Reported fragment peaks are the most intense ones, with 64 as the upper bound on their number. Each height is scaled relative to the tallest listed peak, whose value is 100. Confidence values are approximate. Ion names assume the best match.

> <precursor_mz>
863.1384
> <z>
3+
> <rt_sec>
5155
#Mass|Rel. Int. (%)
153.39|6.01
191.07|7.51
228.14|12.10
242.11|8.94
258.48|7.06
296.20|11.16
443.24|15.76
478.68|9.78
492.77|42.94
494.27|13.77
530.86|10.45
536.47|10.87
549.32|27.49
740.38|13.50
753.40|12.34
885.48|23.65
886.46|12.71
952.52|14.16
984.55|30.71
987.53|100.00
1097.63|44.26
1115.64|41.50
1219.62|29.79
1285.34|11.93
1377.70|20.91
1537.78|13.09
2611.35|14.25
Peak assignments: y9 (987.53); b10 (1097.63); b9^2 (492.77); b9 (984.55); y11 (1219.62); b10^2 (549.32); b8 (885.48); y13 (1377.70); b8^2 (443.24); y9^2 (494.27); int LN (228.14)
Ranking:
1. KLNSNTQVVLLSATMPSDVLEVTK (90%)
Modified residues: none
Elemental formula: C112H195N29O38S
Error: -0.2 ppm
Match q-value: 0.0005
Protein: Eukaryotic initiation factor 4A-I (EIF4A1, P60842)
Organism: Homo sapiens
Measured neutral mass: 2586.393 Da
Peptide ends: one end was not made by the enzyme

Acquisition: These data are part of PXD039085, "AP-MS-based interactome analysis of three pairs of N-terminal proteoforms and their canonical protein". The sample material stems from Homo sapiens. Conditions of this sample: strain: HEK293T; material: cells (anti-FLAG pull-down from lysate); treatment: bait EIF4A1-FLAG canonical (full-length). The protease used was trypsin. The mass spectrometer used was Q Exactive HF, with HCD as the fragmentation method.